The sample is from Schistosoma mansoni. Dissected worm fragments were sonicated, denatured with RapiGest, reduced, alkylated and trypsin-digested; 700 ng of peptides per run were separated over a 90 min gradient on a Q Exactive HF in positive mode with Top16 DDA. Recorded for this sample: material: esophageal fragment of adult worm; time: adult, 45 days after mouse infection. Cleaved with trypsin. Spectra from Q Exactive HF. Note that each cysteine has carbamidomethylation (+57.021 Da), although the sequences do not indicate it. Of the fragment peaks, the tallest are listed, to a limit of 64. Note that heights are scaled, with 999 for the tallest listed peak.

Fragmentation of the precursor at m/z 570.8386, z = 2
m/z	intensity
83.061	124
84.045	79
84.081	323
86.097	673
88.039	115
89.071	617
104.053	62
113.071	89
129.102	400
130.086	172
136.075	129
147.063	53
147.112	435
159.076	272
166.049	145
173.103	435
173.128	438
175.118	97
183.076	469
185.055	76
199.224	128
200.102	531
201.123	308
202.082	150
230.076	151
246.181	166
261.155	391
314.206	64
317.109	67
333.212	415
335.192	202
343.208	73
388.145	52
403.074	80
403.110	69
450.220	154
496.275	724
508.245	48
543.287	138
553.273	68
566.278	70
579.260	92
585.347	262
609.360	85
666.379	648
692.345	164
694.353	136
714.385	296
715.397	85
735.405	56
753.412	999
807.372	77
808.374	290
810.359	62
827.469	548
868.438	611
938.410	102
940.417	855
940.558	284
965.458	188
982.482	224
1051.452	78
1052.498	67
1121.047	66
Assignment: SILLENKPAR (firm)
PTMs: none
Formula: C50H89N15O15
Error: -3.2 ppm
Cleavages seen: 6 of 9
Protein: Ig-like domain-containing protein (A0A5K4FAN4)
Residues: 363-372
Organism: Schistosoma mansoni
Residues whose order the peaks leave open: S1-I2, N6-K7, P8-A9
Matched peaks: Imm-E-H2O (84.045); Imm-K-NH3 (84.081); Imm-L/I (86.097); a2 (173.128); y1 (175.118); b2 (201.123); b3 (314.206); y3 (343.208); y5 (585.347); y6 (714.385); y7 (827.469); y8 (940.558)
Further peaks fit a co-eluting peptide: ASNDSGIYSVK (2+, m/z 570.78): y1 (147.112); b2 (159.076); y2 (246.181); y3 (333.212); b4 (388.145); y4 (496.275); y5 (609.360); y6 (666.379); y7 (753.412); y8 (868.438); y9 (982.482)